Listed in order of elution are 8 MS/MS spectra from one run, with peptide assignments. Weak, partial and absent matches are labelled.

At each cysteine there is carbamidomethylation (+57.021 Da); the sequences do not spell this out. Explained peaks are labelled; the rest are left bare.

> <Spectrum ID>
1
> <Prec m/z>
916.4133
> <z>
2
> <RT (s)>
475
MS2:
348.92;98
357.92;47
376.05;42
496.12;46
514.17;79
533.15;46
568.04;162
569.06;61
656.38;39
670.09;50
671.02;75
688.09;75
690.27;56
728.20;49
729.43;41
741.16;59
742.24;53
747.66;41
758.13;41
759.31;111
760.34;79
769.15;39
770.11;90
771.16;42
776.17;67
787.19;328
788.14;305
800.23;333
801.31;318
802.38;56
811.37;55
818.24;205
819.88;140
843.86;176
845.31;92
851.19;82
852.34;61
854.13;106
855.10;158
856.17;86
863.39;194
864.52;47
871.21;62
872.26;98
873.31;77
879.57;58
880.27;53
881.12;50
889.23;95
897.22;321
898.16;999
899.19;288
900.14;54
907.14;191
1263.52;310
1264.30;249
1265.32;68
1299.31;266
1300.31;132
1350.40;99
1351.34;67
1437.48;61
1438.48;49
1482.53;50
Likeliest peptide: unassigned

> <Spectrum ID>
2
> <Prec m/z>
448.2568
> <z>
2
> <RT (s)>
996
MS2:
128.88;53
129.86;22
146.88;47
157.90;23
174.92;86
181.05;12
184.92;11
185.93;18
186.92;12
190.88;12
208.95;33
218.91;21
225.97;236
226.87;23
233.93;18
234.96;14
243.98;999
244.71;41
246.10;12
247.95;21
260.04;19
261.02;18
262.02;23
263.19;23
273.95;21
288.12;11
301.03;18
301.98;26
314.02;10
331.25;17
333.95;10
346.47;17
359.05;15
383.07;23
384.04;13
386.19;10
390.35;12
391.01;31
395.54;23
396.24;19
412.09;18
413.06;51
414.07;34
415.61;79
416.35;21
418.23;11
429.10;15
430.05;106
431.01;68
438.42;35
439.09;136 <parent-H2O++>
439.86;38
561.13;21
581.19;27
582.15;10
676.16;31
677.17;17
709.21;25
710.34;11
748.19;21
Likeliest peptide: QGHEIIAK 25%; alternatively HPESLLAK via the M+1 peak 5%

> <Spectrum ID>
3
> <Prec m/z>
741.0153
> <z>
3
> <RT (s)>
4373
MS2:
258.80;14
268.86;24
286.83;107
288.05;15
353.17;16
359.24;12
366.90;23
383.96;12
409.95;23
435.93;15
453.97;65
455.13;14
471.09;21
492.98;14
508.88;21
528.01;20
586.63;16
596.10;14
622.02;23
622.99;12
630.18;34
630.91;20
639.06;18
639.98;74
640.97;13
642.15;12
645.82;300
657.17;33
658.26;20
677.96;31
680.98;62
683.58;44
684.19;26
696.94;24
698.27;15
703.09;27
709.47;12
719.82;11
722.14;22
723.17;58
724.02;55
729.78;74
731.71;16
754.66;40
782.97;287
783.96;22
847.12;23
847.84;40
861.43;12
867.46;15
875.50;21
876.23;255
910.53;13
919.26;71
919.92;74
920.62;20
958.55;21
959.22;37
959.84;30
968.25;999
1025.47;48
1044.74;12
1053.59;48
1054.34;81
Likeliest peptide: none found

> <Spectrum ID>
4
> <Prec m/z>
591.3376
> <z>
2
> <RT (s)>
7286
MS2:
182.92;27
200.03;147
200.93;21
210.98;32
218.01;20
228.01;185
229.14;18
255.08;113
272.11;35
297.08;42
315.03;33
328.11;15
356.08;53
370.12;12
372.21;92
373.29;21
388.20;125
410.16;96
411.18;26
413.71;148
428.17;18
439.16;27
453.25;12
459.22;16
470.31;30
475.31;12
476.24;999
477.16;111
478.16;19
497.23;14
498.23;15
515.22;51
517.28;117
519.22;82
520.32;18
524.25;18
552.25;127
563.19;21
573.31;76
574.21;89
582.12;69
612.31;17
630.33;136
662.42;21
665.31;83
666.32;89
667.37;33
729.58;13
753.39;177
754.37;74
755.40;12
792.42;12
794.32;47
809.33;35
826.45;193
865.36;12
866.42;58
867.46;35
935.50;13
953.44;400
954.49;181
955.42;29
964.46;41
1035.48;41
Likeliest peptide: unknown

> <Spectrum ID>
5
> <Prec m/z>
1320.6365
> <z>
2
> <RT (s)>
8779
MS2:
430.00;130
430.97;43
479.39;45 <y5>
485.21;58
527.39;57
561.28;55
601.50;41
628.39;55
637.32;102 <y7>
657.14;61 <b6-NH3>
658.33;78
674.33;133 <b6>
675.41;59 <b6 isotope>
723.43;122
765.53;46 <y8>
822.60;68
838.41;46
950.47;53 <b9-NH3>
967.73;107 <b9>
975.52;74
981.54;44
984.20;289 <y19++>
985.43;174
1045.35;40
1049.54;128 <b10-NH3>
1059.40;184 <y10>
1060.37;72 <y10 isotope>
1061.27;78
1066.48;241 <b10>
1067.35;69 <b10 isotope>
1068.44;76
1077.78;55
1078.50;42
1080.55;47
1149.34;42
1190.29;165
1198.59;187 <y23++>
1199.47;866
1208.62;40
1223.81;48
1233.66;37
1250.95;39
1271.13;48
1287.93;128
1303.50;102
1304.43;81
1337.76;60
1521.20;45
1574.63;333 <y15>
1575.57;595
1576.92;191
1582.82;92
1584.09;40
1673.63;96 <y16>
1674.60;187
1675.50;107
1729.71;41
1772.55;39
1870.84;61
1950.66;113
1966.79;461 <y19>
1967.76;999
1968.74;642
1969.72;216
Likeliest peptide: MIPFNAPPVVGTELDYMQSAMGSGK 90%
Elemental formula: C116H182N28O36S3

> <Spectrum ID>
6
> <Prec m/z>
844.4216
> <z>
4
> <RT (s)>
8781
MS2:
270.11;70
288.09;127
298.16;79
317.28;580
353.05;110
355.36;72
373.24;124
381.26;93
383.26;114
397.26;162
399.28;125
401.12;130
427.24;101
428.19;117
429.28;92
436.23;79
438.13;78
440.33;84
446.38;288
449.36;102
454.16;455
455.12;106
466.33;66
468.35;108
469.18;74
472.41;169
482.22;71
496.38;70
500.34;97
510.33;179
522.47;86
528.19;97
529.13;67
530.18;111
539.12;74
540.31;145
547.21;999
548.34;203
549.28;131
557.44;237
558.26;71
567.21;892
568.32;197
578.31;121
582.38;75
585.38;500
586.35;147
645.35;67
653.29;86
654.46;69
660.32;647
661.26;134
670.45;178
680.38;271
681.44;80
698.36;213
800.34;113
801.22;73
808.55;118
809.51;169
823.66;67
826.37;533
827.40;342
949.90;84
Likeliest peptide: no reliable match

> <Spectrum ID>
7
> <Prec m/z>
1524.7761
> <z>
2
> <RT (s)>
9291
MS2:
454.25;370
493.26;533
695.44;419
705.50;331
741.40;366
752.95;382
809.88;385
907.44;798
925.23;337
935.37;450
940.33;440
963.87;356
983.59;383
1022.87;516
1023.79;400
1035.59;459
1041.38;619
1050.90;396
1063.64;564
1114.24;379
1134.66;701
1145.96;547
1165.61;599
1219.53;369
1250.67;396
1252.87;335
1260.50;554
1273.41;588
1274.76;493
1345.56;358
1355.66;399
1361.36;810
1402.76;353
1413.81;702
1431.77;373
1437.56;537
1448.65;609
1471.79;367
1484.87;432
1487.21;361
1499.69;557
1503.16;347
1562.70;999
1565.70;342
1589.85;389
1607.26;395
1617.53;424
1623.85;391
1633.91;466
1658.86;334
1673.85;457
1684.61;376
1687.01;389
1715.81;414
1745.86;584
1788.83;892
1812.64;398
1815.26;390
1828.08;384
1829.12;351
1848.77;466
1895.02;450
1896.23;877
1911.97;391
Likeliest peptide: no peptide assigned

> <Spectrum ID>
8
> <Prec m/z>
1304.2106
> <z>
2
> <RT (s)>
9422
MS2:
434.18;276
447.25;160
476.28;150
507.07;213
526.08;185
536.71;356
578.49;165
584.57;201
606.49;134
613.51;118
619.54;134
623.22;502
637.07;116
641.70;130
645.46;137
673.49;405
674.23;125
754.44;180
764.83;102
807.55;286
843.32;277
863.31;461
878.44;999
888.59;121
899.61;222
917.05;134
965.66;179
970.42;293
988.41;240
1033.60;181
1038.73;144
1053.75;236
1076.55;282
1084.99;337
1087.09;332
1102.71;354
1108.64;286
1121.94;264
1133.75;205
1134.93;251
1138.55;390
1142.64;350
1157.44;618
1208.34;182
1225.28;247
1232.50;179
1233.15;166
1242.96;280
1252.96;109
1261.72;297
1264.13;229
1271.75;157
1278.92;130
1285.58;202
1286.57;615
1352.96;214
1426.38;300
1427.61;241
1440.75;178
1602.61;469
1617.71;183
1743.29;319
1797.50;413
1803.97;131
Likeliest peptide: no confident match

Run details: Species of origin: Escherichia coli. Sample conditions: material: cells. Enzymatic digestion was performed using trypsin. Setup: LTQ Orbitrap Elite, CID. Low-resolution MS/MS; allow 0.5 m/z on fragment masses.